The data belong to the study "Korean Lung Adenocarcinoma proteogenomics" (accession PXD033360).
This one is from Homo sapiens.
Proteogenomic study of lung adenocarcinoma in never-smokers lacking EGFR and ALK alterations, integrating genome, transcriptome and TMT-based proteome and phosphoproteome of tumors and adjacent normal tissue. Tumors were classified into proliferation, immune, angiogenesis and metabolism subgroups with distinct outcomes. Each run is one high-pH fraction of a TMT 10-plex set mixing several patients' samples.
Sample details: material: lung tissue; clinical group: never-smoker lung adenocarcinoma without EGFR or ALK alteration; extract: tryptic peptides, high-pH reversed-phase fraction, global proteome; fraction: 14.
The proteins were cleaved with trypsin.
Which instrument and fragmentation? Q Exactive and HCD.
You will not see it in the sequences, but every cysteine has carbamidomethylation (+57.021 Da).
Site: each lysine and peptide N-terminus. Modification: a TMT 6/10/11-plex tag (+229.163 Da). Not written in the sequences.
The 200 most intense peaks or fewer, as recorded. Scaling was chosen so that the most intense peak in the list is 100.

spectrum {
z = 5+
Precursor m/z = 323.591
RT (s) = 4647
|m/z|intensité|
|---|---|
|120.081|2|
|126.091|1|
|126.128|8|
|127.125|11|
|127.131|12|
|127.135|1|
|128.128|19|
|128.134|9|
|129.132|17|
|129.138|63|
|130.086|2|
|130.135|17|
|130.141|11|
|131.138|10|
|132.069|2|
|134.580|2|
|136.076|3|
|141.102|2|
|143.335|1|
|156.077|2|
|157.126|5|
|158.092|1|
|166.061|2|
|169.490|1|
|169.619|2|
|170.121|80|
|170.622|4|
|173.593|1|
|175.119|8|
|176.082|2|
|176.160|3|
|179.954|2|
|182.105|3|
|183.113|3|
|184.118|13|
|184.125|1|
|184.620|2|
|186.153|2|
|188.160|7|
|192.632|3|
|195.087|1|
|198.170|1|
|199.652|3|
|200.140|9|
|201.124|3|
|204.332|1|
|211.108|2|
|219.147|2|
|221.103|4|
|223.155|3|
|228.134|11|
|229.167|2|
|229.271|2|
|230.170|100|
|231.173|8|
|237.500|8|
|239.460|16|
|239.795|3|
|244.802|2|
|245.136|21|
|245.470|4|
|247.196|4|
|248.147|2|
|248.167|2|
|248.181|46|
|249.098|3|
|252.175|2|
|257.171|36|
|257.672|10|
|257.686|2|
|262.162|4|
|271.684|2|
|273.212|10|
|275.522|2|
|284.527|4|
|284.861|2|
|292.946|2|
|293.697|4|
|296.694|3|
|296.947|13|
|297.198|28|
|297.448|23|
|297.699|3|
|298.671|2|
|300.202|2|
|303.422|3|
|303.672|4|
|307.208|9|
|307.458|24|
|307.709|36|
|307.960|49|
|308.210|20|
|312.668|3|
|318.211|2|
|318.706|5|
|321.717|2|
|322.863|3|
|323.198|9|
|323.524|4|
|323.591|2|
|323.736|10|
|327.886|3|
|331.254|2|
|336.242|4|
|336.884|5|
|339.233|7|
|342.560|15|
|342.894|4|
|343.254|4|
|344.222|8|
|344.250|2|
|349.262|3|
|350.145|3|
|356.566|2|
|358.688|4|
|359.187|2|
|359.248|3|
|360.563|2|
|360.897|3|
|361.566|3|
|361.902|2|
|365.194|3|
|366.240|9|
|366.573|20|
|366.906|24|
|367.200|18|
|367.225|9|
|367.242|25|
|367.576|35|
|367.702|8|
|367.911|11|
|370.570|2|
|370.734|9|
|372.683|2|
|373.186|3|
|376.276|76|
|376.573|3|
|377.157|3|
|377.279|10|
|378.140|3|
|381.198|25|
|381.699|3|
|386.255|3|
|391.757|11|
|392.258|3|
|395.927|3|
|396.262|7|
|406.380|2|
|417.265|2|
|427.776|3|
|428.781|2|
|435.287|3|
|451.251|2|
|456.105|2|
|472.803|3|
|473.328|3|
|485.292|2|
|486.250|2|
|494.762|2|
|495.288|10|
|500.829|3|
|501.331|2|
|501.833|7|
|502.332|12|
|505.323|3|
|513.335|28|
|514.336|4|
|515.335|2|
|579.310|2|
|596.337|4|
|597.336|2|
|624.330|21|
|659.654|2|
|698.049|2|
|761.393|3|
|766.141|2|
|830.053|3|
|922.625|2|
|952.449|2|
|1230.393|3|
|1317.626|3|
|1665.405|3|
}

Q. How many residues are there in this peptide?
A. 9 residues long.

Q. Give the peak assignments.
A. 230.170 = whole tag; 376.276 = y1; 129.138 = reporter ion; 257.171 = y2(2+); 513.335 = y2; 381.198 = b4(2+); 624.330 = b3; 128.128 = reporter ion; 129.132 = reporter ion; 130.135 = reporter ion; 184.118 = b1(2+); 127.131 = reporter ion; 130.141 = reporter ion; 127.125 = reporter ion; 495.288 = b2; 131.138 = reporter ion; 377.279 = y1 M+1; 257.672 = y2(2+) M+1; 370.734 = y4(2+); 128.134 = reporter ion; 367.225 = b1; 126.128 = reporter ion; 231.173 = whole tag M+1; 339.233 = a1; 514.336 = y2 M+1; 596.337 = a3; 381.699 = b4(2+) M+1; 359.248 = y1-17; 365.194 = internal HIN; 761.393 = b4; 312.668 = b3(2+); 597.336 = a3 M+1; 323.591 = p(5+); 494.762 = b6(2+); 515.335 = y2 M+2; 184.620 = b1(2+) M+1; 248.147 = b2(2+); 486.250 = b6-17(2+); 372.683 = b4-17(2+); 127.135 = reporter ion

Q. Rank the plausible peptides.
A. HQEHINIHK
P(correct): 99%
Other possibilities: none

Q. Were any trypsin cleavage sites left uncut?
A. The peptide contains none.

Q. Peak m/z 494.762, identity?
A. What appears at m/z 494.762 is b6(2+), namely the first 6 residues (HQEHIN), charge 2+.